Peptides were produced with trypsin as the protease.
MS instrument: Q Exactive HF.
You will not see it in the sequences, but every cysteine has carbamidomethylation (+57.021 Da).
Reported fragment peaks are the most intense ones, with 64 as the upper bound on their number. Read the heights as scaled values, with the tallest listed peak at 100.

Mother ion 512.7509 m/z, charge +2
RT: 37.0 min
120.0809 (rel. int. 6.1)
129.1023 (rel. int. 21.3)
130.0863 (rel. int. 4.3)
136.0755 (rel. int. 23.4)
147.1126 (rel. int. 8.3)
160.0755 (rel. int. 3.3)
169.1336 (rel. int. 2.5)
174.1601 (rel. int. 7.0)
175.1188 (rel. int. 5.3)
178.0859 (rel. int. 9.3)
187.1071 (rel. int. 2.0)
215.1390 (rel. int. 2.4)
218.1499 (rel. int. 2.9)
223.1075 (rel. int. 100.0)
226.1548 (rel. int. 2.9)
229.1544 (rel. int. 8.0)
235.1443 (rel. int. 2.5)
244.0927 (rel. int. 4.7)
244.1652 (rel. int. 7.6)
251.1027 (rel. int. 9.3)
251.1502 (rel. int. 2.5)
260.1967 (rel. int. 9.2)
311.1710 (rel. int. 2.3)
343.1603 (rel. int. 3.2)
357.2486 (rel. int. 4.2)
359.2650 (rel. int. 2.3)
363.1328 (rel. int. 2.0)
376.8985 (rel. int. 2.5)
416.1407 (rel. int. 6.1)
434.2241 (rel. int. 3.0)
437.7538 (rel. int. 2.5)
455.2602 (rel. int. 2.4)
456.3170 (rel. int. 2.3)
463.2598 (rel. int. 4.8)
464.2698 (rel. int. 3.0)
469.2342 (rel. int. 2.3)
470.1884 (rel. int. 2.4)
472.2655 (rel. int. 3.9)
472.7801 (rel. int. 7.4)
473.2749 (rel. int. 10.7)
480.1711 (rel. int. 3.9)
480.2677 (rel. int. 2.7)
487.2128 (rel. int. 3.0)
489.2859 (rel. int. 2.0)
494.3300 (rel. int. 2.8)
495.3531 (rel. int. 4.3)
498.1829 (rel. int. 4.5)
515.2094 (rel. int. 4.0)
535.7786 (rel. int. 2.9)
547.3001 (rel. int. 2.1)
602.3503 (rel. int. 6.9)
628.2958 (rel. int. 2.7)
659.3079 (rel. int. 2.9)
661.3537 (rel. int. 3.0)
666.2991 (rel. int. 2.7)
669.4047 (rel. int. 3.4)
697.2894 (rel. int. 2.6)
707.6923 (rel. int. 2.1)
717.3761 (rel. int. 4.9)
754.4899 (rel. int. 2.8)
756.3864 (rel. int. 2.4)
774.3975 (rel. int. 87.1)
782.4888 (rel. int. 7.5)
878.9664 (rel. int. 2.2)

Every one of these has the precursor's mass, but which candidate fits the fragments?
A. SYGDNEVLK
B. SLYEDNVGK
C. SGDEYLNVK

A, that is, SYGDNEVLK. Ion types: b and y; matched: 8 for A, 2 for B and 2 for C.

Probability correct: 0.99
Fragment assignments: y1-H2O = 129.10, y1-NH3 = 130.09, imm. Y = 136.08, y1 = 147.11, a2 = 223.11, internal NE = 244.09, b2 = 251.10, y2 = 260.20, internal NEV = 343.16, y3 = 359.27, internal GDNE = 416.14, y8++ = 469.23, y5 = 602.35, y6 = 717.38, y7-H2O = 756.39, y7 = 774.40